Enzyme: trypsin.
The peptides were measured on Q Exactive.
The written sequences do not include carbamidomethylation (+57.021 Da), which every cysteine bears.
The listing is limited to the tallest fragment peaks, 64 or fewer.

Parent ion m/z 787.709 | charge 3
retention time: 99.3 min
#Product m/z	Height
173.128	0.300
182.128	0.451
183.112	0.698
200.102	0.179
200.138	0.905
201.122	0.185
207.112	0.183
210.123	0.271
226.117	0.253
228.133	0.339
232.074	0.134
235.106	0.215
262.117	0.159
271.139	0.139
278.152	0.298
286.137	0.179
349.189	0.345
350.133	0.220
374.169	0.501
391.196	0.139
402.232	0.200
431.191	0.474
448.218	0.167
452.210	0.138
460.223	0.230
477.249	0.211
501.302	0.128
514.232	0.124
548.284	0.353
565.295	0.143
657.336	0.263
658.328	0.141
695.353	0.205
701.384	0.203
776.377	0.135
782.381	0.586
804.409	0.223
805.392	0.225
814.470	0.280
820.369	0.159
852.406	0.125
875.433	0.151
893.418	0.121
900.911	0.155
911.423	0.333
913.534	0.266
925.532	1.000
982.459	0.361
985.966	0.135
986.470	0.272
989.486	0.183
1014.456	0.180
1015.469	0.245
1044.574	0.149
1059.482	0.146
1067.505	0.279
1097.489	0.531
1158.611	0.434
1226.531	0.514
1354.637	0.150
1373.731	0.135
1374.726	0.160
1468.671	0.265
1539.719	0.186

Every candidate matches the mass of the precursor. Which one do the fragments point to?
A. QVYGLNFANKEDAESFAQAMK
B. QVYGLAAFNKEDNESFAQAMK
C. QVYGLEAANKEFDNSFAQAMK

Best fit: A
Per candidate, the matched b and y ions number 19 for A, 13 for B and 12 for C.

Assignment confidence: 0.99
Interpreted peaks:
200.102: internal-AQ
200.138: a2
207.112: internal-SF-CO
210.123: b2-H2O
228.133: b2
235.106: internal-SF
262.117: internal-NF
271.139: internal-AQA
278.152: y2
349.189: y3
374.169: b3-NH3
391.196: b3
431.191: b4-NH3
448.218: b4
460.223: y4-NH3
477.249: y4
548.284: y5
657.336: b6-H2O
695.353: y6
782.381: y7
804.409: b7-H2O
805.392: b7-NH3
875.433: b8-H2O
893.418: y8-H2O
900.911: y16++
911.423: y8
982.459: y9
985.966: y18++
986.470: y18++ iso1
989.486: b9-H2O
1067.505: y19++
1097.489: y10
1226.531: y11
1354.637: y12
1468.671: y13
1539.719: y14